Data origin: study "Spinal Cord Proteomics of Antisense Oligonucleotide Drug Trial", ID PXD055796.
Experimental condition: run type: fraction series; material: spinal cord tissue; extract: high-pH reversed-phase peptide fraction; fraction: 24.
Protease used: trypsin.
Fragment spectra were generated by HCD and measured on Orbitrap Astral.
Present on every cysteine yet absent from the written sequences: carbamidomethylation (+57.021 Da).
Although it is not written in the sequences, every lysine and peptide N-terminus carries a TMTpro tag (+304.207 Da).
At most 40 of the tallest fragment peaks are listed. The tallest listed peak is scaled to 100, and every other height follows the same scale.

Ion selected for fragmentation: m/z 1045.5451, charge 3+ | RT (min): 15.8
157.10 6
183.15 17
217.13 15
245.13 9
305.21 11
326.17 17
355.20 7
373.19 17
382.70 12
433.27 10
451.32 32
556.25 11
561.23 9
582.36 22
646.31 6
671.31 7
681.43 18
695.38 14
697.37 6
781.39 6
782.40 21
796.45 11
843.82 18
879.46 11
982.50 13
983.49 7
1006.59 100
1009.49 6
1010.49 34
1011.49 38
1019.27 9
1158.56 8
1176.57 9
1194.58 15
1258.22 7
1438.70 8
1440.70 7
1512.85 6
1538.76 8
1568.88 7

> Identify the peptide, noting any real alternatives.
QFDSPMPSPFQGGSFTLPLDVMK
Reliability: very strong

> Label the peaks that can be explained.
217.13 int. PF-28
245.13 int. PF
305.21 whole tag
326.17 int. PLD
373.19 int. PFQ
433.27 b1
451.32 y1
582.36 y2
681.43 y3
695.38 b3
782.40 b4
796.45 y4
879.46 b5
982.50 a6
1006.59 y6
1010.49 b6
1011.49 b6 13C
1176.57 b8-18
1194.58 b8
1438.70 b10
1568.88 y12

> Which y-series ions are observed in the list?
y1, y2, y3, y4, y6 and y12.

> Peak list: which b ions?
b1, b3, b4, b5, b6, b8 and b10.

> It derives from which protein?
Microtubule-associated protein 2 (MAP2, P11137), residues 308 to 330.

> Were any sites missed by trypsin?
Missed cleavages: none.